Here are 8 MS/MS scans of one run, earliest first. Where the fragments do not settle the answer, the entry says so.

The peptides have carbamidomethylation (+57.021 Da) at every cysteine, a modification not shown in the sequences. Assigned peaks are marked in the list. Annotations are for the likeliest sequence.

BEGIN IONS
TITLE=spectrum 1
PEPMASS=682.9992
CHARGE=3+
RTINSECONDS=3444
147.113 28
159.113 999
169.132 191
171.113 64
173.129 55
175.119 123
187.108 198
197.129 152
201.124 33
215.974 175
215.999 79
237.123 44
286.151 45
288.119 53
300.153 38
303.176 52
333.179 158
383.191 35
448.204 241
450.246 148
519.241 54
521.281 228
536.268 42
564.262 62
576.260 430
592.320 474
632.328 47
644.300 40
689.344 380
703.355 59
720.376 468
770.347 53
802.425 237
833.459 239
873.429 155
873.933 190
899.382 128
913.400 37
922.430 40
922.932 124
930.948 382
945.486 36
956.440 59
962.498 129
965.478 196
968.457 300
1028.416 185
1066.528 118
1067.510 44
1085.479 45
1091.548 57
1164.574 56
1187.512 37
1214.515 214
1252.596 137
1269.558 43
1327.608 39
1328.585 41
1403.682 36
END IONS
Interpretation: not identified

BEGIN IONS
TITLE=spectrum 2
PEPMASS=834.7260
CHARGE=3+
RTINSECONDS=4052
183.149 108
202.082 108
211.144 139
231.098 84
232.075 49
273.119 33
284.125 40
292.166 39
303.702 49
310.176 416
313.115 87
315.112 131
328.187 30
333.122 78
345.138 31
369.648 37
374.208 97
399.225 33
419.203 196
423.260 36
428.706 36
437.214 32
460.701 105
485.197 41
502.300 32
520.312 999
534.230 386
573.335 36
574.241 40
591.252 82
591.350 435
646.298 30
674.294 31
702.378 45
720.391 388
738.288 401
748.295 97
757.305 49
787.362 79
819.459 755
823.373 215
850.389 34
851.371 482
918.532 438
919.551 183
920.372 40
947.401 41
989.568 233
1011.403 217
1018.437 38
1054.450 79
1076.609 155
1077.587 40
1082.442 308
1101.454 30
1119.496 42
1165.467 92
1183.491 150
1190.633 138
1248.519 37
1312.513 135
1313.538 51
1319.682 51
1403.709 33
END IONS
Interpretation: no reliable match

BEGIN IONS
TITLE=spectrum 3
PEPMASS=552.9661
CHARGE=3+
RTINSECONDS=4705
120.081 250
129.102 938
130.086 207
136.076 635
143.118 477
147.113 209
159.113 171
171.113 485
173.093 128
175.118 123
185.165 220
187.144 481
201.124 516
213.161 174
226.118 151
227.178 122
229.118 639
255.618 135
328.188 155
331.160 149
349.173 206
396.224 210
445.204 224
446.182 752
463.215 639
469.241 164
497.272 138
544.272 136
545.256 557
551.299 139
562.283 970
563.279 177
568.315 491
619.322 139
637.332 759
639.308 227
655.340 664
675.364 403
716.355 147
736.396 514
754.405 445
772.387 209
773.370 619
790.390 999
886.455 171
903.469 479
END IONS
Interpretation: unassigned

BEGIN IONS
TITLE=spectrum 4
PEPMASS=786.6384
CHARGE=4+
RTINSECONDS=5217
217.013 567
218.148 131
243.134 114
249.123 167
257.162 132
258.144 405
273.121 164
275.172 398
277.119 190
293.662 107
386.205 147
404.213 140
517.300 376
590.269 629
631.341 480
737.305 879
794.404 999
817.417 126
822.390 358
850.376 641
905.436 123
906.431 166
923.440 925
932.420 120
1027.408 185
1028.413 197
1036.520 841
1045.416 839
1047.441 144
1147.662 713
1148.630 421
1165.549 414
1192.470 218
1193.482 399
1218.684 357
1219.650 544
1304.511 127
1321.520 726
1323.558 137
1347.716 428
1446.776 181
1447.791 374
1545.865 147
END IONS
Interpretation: unidentified
Seems to contain ions of: SIEDHFDSNFELEYNLEQK [z=3] - 275.172 y2+; 404.213 y3+; 517.300 y4+; 631.341 y5+; 794.404 y6+; 1045.416 b9+

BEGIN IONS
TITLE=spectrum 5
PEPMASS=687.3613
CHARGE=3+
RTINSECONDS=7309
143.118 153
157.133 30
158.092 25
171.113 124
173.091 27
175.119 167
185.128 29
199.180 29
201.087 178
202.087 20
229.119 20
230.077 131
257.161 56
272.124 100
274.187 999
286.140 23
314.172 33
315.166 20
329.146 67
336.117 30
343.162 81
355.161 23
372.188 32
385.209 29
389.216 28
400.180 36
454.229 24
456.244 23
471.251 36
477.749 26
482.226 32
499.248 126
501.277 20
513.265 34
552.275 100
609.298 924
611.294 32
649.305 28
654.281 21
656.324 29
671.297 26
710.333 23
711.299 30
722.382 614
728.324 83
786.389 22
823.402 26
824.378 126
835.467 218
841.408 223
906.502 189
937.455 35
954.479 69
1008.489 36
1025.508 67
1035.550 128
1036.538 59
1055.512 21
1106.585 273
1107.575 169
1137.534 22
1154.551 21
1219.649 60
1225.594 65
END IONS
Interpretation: unidentified

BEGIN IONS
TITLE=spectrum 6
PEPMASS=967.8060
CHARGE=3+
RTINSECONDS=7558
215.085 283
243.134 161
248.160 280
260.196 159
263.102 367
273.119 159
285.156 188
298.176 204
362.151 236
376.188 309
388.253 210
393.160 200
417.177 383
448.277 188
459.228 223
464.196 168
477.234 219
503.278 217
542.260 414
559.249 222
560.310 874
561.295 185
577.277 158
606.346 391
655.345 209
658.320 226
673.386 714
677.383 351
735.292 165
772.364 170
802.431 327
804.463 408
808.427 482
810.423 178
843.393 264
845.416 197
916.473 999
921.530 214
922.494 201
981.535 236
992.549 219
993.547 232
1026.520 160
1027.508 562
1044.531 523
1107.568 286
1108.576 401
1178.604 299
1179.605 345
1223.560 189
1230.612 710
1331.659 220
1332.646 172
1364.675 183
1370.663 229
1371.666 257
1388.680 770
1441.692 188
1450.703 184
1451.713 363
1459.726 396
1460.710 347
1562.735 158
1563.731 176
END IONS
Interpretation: no peptide assigned
Seems to contain ions of: MTFPGFDAAVNAVQSGQADALMAGTTVTK [z=3] - 248.160 y2+; 448.277 y4+; 606.346 y6+; 677.383 y7+; 808.427 y8+; 992.549 y10+; 1107.568 y11+; 1178.604 y12+

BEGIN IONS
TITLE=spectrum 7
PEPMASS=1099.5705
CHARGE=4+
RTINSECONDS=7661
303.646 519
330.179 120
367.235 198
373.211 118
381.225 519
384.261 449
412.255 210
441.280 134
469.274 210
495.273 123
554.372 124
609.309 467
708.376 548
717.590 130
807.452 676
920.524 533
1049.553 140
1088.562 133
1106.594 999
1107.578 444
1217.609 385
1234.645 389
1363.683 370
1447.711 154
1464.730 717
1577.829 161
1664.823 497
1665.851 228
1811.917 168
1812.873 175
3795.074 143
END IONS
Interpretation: none found

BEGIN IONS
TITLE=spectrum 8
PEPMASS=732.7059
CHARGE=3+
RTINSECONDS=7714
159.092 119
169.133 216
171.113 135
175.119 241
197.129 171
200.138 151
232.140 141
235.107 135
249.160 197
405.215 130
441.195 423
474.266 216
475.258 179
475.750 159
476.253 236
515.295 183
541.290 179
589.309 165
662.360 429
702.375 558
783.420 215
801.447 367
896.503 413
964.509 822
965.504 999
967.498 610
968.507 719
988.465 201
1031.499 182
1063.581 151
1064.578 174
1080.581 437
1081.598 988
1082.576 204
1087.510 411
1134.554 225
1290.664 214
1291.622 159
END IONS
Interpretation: unidentified
Seems to contain ions of: IYQAILGAAQTVYVLDDALR [z=3] - 175.119 y1+; 405.215 b3+; 474.266 y4+; 476.253 b4+; 702.375 y6+; 801.447 y7+; 964.509 y8+; 1063.581 y9+

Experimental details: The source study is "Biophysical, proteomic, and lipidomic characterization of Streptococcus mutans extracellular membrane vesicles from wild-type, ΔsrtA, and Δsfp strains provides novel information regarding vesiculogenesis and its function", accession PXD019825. The biological source of the sample is Streptococcus mutans serotype C. The sample: material: cytoplasmic membrane; medium: Terleckyj defined medium; genotype: sfp deletion. Protein digestion was performed with trypsin. Note that the instrument was Q Exactive HF.